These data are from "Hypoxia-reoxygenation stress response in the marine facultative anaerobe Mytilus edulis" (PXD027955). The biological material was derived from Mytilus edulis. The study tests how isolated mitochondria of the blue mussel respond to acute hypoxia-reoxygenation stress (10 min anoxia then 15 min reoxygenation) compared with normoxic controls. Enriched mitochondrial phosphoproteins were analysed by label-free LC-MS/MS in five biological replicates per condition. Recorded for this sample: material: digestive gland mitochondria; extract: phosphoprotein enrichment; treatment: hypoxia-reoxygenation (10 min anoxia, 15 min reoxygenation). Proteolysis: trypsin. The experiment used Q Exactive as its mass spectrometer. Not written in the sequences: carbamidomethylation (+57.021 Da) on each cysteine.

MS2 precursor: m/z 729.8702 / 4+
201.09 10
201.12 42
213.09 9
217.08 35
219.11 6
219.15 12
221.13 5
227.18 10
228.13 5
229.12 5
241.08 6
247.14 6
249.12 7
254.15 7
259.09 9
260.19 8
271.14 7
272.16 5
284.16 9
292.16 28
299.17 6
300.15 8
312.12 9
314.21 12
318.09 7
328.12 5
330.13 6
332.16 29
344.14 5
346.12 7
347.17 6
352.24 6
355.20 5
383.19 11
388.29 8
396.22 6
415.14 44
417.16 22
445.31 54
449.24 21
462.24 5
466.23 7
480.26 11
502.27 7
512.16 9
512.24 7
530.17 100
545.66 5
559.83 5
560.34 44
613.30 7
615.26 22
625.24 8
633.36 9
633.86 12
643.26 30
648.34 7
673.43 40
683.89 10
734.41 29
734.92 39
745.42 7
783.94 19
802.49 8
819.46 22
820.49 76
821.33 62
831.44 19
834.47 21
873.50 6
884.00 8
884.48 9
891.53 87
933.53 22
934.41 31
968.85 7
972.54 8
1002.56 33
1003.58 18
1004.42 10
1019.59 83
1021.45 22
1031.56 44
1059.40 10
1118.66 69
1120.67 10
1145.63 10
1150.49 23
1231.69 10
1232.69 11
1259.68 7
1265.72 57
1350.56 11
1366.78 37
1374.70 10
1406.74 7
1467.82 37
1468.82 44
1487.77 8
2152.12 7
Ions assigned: y2+ (260.19); y3+ (388.29); y4+ (445.31); y5+ (560.34); y6+ (673.43); y7+ (820.49); y8+ (891.53); y9+ (1019.59); y10+ (1118.66); y10++ (559.83); y11+ (1265.72); y11++ (633.36); y12+ (1366.78); y12++ (683.89); y13+ (1467.82); y13++ (734.41); y14++ (783.94); y15++ (819.46); y16++ (884.00); b2+ (292.16); b7+ (821.33); b8+ (934.41); b9+ (1021.45); b10+ (1150.49); b12+ (1350.56); y5-NH3++ (272.16); y7-H2O+ (802.49); y9-NH3+ (1002.56); b9-NH3+ (1004.42); internal EA (201.09); internal LS (201.12); internal PD (213.09); internal SE (217.08); internal AF (219.11); internal FV-CO (219.15); internal TF-CO (221.13); internal VQ (228.13); internal DL (229.12); internal EE-H2O (241.08); internal FV (247.14); internal TF (249.12); internal EE (259.09); internal VQA (299.17); internal EAV (300.15); internal DSD (318.09); internal SEE-H2O (328.12); internal DDL (344.14); internal SEE (346.12); internal QAF (347.17); internal PDSD (415.14); internal SEEA (417.16); internal VTTF (449.24); internal PDSDD (530.17); internal PDSDDL (643.26); y11++ M+1 (633.86); y13++ M+1 (734.92); y13+ M+1 (1468.82)
Leading candidate: YKPDSDDLSEEAVTTFVQAFLDGKLK [99%]
Molecular formula: C131H202N30O45; Intensity explained: 76%; Bonds covered: 19 of 25; Precursor neutral mass: 2915.452 Da